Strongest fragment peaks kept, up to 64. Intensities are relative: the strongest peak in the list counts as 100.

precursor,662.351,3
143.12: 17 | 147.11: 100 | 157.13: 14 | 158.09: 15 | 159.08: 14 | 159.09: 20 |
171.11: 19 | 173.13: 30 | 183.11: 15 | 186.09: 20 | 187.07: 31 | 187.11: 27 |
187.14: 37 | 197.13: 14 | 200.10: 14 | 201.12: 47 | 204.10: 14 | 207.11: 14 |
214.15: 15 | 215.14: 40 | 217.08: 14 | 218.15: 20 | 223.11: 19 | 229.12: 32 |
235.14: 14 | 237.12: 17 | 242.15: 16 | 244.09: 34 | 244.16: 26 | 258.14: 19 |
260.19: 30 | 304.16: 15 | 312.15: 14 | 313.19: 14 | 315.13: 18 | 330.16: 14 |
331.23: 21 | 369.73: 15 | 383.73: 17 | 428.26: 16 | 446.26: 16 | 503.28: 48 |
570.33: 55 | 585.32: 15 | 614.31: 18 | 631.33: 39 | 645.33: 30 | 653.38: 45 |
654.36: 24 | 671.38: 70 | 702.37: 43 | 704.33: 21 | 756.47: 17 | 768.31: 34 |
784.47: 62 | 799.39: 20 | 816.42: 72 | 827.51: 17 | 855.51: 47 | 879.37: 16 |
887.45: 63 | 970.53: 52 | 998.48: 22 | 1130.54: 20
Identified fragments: 147.11: y1, 816.42: y8, 671.38: b6, 887.45: y9, 784.47: b7, 570.33: b5, 970.53: b9, 503.28: y5, 855.51: b8, 653.38: b6-H2O, 702.37: y7, 215.14: internal LT, 631.33: y6, 187.14: internal LT-CO, 244.09: internal DQ, 187.07: internal AD, 260.19: y2, 998.48: y10-NH3, 331.23: y3, 1130.54: y11, 186.09: internal AN, 799.39: y8-NH3, 315.13: internal ADQ, 614.31: y6-NH3, 756.47: a7, 827.51: a8, 383.73: b7-H2O 2+, 446.26: y4, 428.26: b8 2+, 585.32: b11 2+, 158.09: internal AN-CO, 197.13: internal LT-H2O, 313.19: internal QAL, 159.08: internal AD-CO, 200.10: internal QA
Top hit: TRQALTLADQANAQGDAIK
Assignment confidence: high, 99%
Modifications: none | Cleavages seen: 14 of 18 | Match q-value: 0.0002 | Residues the ladder does not order: T1-L5

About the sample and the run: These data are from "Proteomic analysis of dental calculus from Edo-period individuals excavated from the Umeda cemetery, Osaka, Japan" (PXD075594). Sample conditions: organism: Homo sapiens; material: dental calculus (archaeological). Digested with trypsin. Fragment spectra were generated by HCD and measured on Q Exactive Plus.